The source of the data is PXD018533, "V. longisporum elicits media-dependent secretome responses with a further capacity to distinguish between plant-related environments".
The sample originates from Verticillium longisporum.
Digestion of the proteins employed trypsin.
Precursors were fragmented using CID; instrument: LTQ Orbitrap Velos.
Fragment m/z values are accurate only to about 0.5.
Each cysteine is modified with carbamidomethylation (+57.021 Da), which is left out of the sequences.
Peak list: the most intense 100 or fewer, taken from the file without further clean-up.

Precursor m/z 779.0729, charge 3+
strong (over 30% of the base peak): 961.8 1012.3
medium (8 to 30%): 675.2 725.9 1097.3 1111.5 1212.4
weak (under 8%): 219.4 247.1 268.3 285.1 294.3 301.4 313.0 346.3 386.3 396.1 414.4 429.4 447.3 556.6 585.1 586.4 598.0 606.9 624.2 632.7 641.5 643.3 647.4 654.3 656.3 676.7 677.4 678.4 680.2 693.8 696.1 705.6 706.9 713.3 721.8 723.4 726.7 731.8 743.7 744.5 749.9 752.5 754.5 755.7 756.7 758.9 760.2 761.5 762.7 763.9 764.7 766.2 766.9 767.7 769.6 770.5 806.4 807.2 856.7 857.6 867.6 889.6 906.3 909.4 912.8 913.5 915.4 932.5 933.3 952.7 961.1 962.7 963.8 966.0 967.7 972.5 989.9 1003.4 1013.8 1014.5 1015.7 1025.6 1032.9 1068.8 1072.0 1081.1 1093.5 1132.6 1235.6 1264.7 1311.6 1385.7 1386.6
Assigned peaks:
807.2 y14^2
856.7 y15^2
961.8 y17^2
641.5 y17^3
1012.3 y18^2
675.2 y18^3
1097.3 y20^2
731.8 y20^3
414.4 b5
723.4 b8
752.5 b16^2
725.9 y20-18^3
285.1 a4
386.3 a5
Call: AAGITPLVNLPGVGENYQ(deam)DHIR [0.50] / AAGITPLVNLPGVGEN(deam)YQDHIR [0.30]
The fragments leave the site open.
Precursor neutral mass: 2334.197 Da